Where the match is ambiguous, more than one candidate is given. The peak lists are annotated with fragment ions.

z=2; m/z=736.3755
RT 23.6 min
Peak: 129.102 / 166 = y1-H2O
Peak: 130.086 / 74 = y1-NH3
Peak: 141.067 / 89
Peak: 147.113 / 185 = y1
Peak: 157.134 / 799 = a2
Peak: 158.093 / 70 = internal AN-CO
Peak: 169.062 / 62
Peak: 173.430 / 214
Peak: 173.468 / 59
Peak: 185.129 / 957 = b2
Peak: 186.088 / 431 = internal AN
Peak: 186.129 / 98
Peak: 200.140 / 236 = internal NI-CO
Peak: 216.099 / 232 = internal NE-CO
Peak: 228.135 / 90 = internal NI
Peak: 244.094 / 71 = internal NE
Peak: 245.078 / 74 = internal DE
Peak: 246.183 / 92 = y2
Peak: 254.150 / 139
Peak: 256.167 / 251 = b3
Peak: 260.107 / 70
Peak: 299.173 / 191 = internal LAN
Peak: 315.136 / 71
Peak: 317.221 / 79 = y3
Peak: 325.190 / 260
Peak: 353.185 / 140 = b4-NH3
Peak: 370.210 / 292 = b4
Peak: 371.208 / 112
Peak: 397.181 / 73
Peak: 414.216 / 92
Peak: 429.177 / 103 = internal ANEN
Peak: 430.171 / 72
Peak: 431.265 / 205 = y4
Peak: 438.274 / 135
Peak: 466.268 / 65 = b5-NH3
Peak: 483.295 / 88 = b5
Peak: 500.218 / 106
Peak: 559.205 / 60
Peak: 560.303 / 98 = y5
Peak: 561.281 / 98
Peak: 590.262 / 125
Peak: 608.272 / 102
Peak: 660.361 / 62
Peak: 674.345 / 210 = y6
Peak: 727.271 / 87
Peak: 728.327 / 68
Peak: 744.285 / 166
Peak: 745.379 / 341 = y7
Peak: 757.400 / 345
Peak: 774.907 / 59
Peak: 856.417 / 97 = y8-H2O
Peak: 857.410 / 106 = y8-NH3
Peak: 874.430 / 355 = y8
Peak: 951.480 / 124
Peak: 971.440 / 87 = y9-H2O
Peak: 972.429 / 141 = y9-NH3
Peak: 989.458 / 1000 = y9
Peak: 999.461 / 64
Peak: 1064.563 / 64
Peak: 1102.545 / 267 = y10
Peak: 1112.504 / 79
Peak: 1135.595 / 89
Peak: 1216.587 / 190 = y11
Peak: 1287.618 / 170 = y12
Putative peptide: ALANIDEANENAVK
Probability: 99%
Molecular formula: C61H102N18O24 | Explained intensity: 71% | Bonds covered: 12 of 13 | Source protein: Glutaconyl-CoA decarboxylase subunit alpha (gcdA, D5RC23) | Residues: 18-31 | Species: Fusobacterium nucleatum | Residues the ladder does not order: A1-L2

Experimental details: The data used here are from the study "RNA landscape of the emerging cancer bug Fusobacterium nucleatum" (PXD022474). The analysed material came from Fusobacterium nucleatum subsp. nucleatum ATCC 23726. The proteins underwent trypsin digestion. Fragmentation: HCD; instrument: Orbitrap Fusion.